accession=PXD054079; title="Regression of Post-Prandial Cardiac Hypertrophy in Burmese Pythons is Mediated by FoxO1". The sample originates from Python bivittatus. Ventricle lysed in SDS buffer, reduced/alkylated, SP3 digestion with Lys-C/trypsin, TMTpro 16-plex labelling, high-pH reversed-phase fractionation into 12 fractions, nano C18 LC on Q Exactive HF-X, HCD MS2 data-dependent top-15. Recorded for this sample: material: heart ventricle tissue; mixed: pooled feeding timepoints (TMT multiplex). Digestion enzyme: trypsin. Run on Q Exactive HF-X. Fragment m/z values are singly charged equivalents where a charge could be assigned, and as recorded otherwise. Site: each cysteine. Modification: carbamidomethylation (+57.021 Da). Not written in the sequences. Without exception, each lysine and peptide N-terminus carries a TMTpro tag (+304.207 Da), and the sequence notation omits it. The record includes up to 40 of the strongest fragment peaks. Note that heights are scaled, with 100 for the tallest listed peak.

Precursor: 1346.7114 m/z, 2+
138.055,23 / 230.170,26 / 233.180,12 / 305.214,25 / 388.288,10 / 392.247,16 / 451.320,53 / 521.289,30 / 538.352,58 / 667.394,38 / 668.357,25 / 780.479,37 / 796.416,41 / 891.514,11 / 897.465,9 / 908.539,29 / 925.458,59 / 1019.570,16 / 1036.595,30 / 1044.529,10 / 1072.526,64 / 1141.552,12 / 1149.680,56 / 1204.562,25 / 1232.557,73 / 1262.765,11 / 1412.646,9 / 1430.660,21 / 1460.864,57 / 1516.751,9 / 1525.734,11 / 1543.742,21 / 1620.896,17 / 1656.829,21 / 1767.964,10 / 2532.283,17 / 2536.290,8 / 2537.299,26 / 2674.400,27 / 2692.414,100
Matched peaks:
y1 +K 451.320
y2 +S 538.352
y3 +E 667.394
y4 +L 780.479
y5 +Q 908.539
y6 +Q 1036.595
y7 +L 1149.680
y8 +I 1262.765
y10 +PT 1460.864
y11 +C 1620.896
y12 +F 1767.964
b1 +S 392.247
b2 +E 521.289
b3 +F 668.357
b4 +Q 796.416
b5 +E 925.458
b6 +F 1072.526
b7 +C 1232.557
b9 +PT 1430.660
b10 +I 1543.742
b11 +L 1656.829
y5-NH3 891.514
y6-NH3 1019.570
b9-H2O 1412.646
b10-H2O 1525.734
a5 897.465
a6 1044.529
a7 1204.562
p 2692.414
tag ion 305.214
Hits:
* SEFQEFCPTILQQLESK (prob. 99%)
Elemental formula: C108[13C]14H192N24[15N]4O37S
Calculated mass: 2691.4075 Da
Explained intensity: 85%
Bond coverage: 15 of 16
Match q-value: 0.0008
Protein: Metal cation symporter ZIP14 (SLC39A14, A0A9F5J8T8)
Residues whose order the peaks leave open: P8-T9